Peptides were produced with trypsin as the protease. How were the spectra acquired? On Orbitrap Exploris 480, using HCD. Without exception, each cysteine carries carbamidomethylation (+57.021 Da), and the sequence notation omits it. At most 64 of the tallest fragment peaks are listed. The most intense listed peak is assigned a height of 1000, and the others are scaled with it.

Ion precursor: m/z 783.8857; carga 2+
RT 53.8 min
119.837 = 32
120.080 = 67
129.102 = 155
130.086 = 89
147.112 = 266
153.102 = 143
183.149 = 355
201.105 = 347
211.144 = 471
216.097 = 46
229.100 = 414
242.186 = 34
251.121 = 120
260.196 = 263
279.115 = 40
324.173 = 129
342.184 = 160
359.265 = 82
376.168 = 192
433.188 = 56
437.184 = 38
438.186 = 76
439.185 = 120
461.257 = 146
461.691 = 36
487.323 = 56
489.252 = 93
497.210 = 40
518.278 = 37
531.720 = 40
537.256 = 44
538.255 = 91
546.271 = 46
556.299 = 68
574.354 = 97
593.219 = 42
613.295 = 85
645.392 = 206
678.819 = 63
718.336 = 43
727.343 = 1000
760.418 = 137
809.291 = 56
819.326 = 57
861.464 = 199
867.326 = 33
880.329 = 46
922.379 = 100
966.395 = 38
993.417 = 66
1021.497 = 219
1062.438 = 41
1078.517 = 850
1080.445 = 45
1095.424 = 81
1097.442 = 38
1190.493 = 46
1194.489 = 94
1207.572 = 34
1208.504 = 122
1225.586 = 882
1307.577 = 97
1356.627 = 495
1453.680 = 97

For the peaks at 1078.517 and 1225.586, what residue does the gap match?
Gap: 147.069 | Match: phenylalanine (F) | Residue mass: 147.068

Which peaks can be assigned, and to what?
147.112: y1; 260.196: y2; 359.265: y3; 487.323: y4; 574.354: y5; 645.392: y6; 760.418: y7; 861.464: y8; 1021.497: y9; 1078.517: y10; 1225.586: y11; 613.295: y11²⁺; 1356.627: y12; 678.819: y12²⁺; 1453.680: y13; 727.343: y13²⁺; 211.144: b2; 342.184: b3; 489.252: b4; 546.271: b5; 922.379: b8; 993.417: b9; 1080.445: b10; 1208.504: b11; 1307.577: b12; 129.102: y1-H2O; 130.086: y1-NH3; 242.186: y2-H2O; 1207.572: y11-H2O; 718.336: y13-H2O²⁺; 324.173: b3-H2O; 1062.438: b10-H2O; 1190.493: b11-H2O; 183.149: a2; 461.257: a4; 518.278: a5; 201.105: PM-CO internal; 216.097: SQ internal; 229.100: PM internal; 251.121: MF-CO internal; 279.115: MF internal; 376.168: PMF internal; 433.188: PMFG internal; 593.219: PMFGC internal; 120.080: imm. F

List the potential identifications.
LPMFGCTDASQVLK, 0.99

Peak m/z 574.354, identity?
m/z 574.354 is assigned as y5, that is, the last 5 residues (SQVLK), charge 1+.

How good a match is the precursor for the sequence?
The error is -0.9 ppm relative to the theoretical m/z of 783.8864.

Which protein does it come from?
Ribulose bisphosphate carboxylase small subunit, chloroplastic 1 (RBCS1, P00865, Glycine max), residues 127 to 140 (other genes whose proteins hold it: 3).